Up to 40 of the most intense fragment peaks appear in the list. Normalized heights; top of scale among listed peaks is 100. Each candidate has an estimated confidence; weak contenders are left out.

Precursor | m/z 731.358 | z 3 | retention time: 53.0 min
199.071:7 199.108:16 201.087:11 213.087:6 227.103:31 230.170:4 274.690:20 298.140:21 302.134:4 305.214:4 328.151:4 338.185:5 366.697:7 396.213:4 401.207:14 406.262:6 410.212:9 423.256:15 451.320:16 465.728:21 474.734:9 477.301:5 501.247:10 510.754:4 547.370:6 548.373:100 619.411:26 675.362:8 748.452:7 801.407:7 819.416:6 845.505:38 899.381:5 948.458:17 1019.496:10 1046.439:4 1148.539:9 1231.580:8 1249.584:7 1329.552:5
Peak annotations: y1 (451.320), y2 (548.373), y2++ (274.690), y3 (619.411), y4 (748.452), y5 (845.505), y5++ (423.256), b1 (406.262), b2 (477.301), b7 (1046.439), b4-H3PO4 (675.362), b6-H3PO4 (819.416), b6-H2O (899.381), b7-H3PO4 (948.458), b8-H3PO4 (1019.496), b9-H3PO4 (1148.539), b10-H3PO4 (1249.584), b10-H2O (1329.552), int(TP) (199.108), int(EA) (201.087), int(PE) (227.103), int(PEA) (298.140), int(AET) (302.134), int(ETP) (328.151), tag ion (305.214)
Putative peptide: (+304.21)-TAS(+79.97)EGSEAETPEAPK(+304.21)
ID confidence: near certain
Chemical formula: C77[13C]14H149N18[15N]4O37P; Intensity explained: 77%; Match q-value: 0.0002; Organism: Mus musculus; Neutral mass: 2191.052 Da; Residues the ladder does not order: S3-E7, A8-T10

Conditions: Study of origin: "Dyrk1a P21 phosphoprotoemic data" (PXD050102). The sample was taken from Mus musculus. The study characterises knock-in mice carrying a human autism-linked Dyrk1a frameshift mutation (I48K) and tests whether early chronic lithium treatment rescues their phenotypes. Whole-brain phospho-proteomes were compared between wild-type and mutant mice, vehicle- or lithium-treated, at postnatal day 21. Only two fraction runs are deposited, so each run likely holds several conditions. Experimental condition: material: whole brain; time: postnatal day 21; extract: phosphopeptide immunoaffinity enrichment. Proteolysis was carried out with trypsin. Instrument: Orbitrap Fusion, HCD.